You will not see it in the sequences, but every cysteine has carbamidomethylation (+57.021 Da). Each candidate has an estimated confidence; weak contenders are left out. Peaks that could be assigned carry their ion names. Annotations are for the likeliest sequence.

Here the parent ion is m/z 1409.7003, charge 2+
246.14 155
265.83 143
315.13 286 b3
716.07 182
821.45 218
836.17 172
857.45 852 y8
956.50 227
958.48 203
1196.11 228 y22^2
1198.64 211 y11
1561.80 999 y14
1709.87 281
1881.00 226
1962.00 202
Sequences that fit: {"AQDLPADVQTAFPHELEVPALSEGQR": "weak, 60%"}
Neutral mass: 2817.386 Da

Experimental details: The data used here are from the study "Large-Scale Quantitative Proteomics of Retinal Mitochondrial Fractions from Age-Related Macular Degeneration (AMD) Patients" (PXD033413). In terms of species, the sample is from Homo sapiens. Sample details: material: retinal pigment epithelium, organelle-enriched fraction; clinical group: early AMD (Minnesota Grading System stage 2). The proteins had been digested by trypsin. These spectra were measured on Orbitrap Fusion Lumos.